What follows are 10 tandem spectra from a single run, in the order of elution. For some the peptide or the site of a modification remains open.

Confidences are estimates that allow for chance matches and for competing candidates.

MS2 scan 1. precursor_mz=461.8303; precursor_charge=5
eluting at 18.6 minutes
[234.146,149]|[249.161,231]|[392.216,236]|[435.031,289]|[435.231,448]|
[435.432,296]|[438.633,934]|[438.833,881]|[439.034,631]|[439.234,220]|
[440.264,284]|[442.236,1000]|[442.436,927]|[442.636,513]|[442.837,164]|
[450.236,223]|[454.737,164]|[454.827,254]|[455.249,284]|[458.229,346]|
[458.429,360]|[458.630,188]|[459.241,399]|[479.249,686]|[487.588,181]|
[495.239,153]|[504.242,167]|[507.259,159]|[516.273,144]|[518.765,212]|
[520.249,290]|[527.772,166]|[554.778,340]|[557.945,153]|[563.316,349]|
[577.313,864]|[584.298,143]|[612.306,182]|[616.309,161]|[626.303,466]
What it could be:
- TRS[Phospho]LPDRTPFHTSLHSGTSK (0.55)
- T[Phospho]RSLPDRTPFHTSLHSGTSK (0.30)
- TRSLPDRT[Phospho]PFHTSLHSGTSK (0.05)
The fragments leave the site open.
Identified fragments (first sequence):
- y2, 234.146
- y4, 392.216
- y5, 479.249
- y6, 616.309
- y9++, 459.241
- y10++, 527.772
- b8++, 504.242
- b10++, 626.303
- y9-H2O++, 450.236
- y10-H2O++, 518.765
- b4-H3PO4, 440.264
- b8-H3PO4++, 455.249
- b8-H2O++, 495.239
- b10-H3PO4++, 577.313
- parent-H3PO4^5, 442.236
- parent-H2O^5, 458.229
- parent-NH3^5, 458.429
- internal-HTSL, 439.234
- parent-H3PO4^5 13C, 442.436
- parent-H3PO4^5 13C2, 442.636
- parent-H3PO4^5 13C3, 442.837
- parent-NH3^5 13C, 458.630

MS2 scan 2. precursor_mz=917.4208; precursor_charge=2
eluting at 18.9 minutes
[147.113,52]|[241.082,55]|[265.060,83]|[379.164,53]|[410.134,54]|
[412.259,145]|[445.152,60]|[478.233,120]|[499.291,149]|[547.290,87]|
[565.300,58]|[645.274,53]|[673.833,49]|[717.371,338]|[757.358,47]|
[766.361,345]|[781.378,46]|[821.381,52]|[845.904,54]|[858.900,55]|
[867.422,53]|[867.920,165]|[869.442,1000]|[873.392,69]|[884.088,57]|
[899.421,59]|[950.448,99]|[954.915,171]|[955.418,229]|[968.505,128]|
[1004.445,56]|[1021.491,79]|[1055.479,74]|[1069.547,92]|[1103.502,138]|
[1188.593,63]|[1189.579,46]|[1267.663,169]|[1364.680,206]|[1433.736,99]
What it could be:
- SSQPS[Phospho]PTTVPASDSPPAK (0.90)
Backbone bonds with an ion: 7 of 17
Identified fragments:
- y1, 147.113
- y4, 412.259
- y5, 499.291
- y9, 869.442
- y10, 968.505
- y13, 1267.663
- y15++, 766.361
- y15-H3PO4, 1433.736
- y15-H3PO4++, 717.371
- y15-H2O++, 757.358
- y16-H2O++, 821.381
- b9-H3PO4, 867.422
- internal-PS[Phospho], 265.060

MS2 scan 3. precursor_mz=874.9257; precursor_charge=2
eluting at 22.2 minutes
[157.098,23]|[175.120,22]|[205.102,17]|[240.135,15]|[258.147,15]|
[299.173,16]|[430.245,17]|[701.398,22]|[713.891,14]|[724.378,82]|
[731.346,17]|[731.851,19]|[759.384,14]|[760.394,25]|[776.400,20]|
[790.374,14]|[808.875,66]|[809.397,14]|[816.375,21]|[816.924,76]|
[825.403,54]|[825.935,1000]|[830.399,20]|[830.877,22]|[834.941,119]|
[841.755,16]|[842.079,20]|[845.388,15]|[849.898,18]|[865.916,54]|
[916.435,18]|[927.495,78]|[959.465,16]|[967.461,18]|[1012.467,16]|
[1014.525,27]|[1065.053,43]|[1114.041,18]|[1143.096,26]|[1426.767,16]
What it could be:
- RQEQLS[Phospho]PEGTLPASR (0.90)
Backbone bonds with an ion: 4 of 14
Identified fragments:
- y1, 175.120
- y4, 430.245
- y7, 701.398
- y9, 927.495
- b6-H3PO4, 724.378
- parent-H3PO4++, 825.935
- parent-H2O++, 865.916

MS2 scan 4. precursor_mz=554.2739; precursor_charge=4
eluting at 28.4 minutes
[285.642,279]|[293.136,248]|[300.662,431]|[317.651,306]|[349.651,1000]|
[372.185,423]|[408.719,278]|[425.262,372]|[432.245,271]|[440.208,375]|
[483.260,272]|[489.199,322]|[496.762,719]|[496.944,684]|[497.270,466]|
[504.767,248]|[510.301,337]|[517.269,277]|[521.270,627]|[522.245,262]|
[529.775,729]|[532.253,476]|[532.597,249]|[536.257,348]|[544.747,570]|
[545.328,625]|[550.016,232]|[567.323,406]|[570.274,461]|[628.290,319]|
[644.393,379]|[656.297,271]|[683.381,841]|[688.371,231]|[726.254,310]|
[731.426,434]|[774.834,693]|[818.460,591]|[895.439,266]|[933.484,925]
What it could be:
- ARSS[Phospho]EDLGPRPAC[Carbamidomethyl]ALQHLR (0.45)
- ARS[Phospho]SEDLGPRPAC[Carbamidomethyl]ALQHLR (0.45)
The fragments leave the site open.
Identified fragments (first sequence):
- y3, 425.262
- y12++, 688.371
- y13+++, 496.944
- b14++, 774.834
- parent-H3PO4++++, 529.775
- parent-NH3++++, 550.016

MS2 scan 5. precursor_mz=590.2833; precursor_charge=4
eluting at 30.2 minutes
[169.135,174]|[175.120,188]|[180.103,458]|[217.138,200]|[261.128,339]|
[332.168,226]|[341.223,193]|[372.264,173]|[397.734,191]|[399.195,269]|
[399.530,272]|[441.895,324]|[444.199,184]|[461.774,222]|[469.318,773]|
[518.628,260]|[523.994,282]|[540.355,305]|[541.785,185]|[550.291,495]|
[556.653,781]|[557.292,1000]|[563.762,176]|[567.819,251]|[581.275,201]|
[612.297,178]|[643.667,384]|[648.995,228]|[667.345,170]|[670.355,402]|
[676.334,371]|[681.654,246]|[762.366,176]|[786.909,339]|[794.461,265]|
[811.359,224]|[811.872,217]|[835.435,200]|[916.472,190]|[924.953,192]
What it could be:
- IM[Oxidation]APPERDMS[Phospho]PPEGDVAPPKK (0.90)
Backbone bonds with an ion: 6 of 20
Identified fragments:
- y3, 372.264
- y4, 469.318
- y5, 540.355
- y11++, 567.819
- b2, 261.128
- b3, 332.168
- y17-H3PO4++, 916.472
- b10-H3PO4++, 563.762
- b15-H3PO4++, 811.359

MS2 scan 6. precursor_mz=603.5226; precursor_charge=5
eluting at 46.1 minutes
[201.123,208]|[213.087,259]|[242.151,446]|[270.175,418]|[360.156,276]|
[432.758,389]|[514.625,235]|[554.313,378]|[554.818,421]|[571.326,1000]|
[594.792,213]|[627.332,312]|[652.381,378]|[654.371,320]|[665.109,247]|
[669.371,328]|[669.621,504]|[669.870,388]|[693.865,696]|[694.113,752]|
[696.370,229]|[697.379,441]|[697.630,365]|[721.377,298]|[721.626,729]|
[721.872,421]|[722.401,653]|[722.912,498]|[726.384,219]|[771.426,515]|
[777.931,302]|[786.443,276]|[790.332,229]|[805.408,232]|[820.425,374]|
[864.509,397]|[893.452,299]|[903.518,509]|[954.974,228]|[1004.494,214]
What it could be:
- LQDVIHVQGGSPLQAS[Phospho]PDKVPLDVHRK (0.85)
- another sequence or form (0.15)
Backbone bonds with an ion: 6 of 26
Identified fragments:
- y4++, 270.175
- y5, 654.371
- y7, 864.509
- y7++, 432.758
- y11++, 652.381
- y16+++, 627.332
- b2, 242.151
- y14-H3PO4++, 786.443

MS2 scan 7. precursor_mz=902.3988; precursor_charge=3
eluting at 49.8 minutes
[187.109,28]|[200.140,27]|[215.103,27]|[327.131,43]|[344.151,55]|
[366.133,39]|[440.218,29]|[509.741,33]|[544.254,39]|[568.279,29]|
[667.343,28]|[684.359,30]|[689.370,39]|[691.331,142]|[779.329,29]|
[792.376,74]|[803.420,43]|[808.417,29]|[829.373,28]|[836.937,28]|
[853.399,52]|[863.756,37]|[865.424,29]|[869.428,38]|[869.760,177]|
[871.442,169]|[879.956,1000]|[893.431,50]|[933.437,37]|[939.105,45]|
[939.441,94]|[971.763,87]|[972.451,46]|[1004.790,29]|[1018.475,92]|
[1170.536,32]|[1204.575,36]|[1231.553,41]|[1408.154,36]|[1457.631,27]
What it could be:
- QSQIQVFEDGADTTS[Phospho]PETPDSSASK (0.85)
- another sequence or form (0.15)
Backbone bonds with an ion: 3 of 24
Identified fragments:
- y7, 691.331
- y8, 792.376
- y10, 1018.475
- y10++, 509.741
- y11-H3PO4++, 544.254
- b3-NH3, 327.131
- b4-NH3, 440.218
- b5-NH3, 568.279
- b6-NH3, 667.343

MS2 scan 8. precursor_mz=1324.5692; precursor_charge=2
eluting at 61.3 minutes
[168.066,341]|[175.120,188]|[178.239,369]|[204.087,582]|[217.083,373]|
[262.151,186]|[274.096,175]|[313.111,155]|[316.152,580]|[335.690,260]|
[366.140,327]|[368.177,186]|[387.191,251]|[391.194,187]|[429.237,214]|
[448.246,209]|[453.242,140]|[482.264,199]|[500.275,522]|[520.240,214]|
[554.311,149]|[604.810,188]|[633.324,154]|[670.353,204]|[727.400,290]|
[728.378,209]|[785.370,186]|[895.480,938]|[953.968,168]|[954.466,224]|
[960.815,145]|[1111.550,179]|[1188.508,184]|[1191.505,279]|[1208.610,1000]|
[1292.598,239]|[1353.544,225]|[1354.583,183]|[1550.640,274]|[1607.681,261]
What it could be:
- SEVIAVEESGPVYDS[Phospho]EDELEESR (0.98)
Backbone bonds with an ion: 10 of 22
Identified fragments:
- y1, 175.120
- y2, 262.151
- y3, 391.194
- y4, 520.240
- y5, 633.324
- b2, 217.083
- b3, 316.152
- b4, 429.237
- b5, 500.275
- b7, 728.378
- y11-H3PO4, 1353.544
- b5-H2O, 482.264

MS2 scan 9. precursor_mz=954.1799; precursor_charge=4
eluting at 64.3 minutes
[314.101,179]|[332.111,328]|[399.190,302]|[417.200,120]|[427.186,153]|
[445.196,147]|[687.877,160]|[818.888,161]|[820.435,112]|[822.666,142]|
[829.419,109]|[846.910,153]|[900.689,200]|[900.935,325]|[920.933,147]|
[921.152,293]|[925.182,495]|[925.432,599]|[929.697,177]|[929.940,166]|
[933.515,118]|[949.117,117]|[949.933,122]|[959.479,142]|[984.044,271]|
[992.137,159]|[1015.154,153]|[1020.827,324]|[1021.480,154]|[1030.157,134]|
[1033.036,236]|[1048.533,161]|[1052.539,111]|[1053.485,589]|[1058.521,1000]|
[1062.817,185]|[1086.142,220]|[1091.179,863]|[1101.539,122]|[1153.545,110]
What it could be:
- ESDILS[Phospho]DEDEDFHHPLKQGS[Phospho]PTKDIEIQFQR (0.85)
- another sequence or form (0.15)
Backbone bonds with an ion: 11 of 30
Identified fragments:
- y6, 820.435
- y7, 933.515
- y8, 1048.533
- y11++, 687.877
- y17++, 1033.036
- y20+++, 829.419
- y23+++, 949.117
- y24+++, 992.137
- y26+++, 1086.142
- b3, 332.111
- b4, 445.196
- y17-H3PO4++, 984.044
- b3-H2O, 314.101
- b4-H2O, 427.186
- a4, 417.200
- parent-NH3++++, 949.933

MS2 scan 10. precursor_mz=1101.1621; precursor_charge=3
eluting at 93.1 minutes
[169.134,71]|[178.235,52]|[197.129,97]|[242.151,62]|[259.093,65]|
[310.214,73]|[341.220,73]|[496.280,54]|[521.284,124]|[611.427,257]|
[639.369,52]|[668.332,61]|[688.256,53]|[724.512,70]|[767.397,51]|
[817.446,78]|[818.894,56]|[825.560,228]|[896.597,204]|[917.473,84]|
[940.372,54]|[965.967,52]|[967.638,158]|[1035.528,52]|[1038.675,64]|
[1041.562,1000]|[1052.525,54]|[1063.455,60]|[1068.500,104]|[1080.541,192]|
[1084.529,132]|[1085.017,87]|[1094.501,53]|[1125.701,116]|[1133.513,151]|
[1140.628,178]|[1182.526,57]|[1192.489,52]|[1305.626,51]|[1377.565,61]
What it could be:
- LQVVS[Phospho]ES[Phospho]EEEGGADEEEALVPDIVNEVQK (0.90)
Backbone bonds with an ion: 5 of 28
Identified fragments:
- y9, 1041.562
- y9++, 521.284
- y10, 1140.628
- y28+++, 1063.455
- b2, 242.151
- b3, 341.220
- b10-H3PO4, 1192.489
- b13-H3PO4, 1377.565
- parent-H3PO4+++, 1068.500
- internal-LVP, 310.214
- internal-PDIVNE, 668.332

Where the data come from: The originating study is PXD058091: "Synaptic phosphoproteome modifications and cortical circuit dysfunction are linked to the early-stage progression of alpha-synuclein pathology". Biological source: Mus musculus. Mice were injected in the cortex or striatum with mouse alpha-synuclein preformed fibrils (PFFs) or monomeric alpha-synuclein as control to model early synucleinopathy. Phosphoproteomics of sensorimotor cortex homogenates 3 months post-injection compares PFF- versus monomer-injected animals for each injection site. Cortex homogenized in ammonium bicarbonate with inhibitors, acetone precipitated, reduced/alkylated (iodoethanol), barocycler trypsin digestion, C18 desalting, PolyMAC phosphopeptide enrichment; nanoLC C18 160-min gradient, Orbitrap Fusion Lumos DDA HCD. Sample details: strain: C57; material: sensorimotor cortex homogenate; treatment: alpha-synuclein preformed fibrils; time: 3 months post-injection; extract: phosphopeptide enrichment (PolyMAC). For digestion, trypsin was used. Which instrument and fragmentation? Orbitrap Fusion Lumos and HCD.